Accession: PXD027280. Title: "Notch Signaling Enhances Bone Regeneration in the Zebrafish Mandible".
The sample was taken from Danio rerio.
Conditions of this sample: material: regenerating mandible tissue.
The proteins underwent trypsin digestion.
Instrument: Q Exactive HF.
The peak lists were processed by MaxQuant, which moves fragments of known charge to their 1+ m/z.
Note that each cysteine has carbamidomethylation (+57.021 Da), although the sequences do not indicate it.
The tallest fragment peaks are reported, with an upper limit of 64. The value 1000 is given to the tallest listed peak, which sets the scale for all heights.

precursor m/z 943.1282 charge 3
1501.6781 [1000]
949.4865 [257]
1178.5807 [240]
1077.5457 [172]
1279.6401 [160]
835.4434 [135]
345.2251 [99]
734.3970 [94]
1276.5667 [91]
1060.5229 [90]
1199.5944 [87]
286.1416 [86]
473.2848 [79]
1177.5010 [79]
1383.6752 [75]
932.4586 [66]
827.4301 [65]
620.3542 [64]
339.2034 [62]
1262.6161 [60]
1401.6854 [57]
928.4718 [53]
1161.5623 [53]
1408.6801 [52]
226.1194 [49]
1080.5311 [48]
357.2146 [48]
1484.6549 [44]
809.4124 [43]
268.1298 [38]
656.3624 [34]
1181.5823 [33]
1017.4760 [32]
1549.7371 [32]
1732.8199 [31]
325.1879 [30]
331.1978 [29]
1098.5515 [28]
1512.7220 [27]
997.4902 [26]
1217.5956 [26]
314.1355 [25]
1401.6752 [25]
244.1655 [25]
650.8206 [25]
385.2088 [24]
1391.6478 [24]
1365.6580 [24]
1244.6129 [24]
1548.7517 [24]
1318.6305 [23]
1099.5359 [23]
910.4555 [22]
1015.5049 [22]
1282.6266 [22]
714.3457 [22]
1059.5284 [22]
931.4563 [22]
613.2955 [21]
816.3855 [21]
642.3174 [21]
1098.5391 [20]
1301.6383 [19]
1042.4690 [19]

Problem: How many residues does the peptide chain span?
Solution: 26 residues.

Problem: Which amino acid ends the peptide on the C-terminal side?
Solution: Arginine, written R.

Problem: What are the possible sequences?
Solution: SVTSTHTITSTTTTETTQNTNFQGIR [firm]

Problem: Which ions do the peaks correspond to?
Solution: {"y8": 949.4865, "y10": 1178.5807, "y9": 1077.5457, "y11": 1279.6401, "y7": 835.4434, "y3": 345.2251, "y6": 734.3970, "y9-NH3": 1060.5229, "b12-H2O": 1199.5944, "y4": 473.2848, "y8-NH3": 932.4586, "b8": 827.4301, "y5": 620.3542, "y11-NH3": 1262.6161, "b14-H2O": 1401.6854, "b9": 928.4718, "y10-NH3": 1161.5623, "y12": 1408.6801, "b8-H2O": 809.4124, "b17-H2O": 1732.8199, "b10-H2O": 997.4902, "b12": 1217.5956, "b13-H2O 2+": 650.8206, "y12-NH3": 1391.6478, "b15": 1548.7517, "b13": 1318.6305, "y20-NH3 2+": 1099.5359, "b9-H2O": 910.4555, "b10": 1015.5049, "b7": 714.3457, "y9-H2O": 1059.5284, "b6": 613.2955, "b16-H2O 2+": 816.3855, "b11-H2O": 1098.5391}

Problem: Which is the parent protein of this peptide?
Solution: Epiplakin isoform X1 (eppk1, A0AC58HX54), residues 3181 to 3206.

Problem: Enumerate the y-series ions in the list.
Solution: y3, y4, y5, y6, y7, y8, y9, y10, y11 and y12.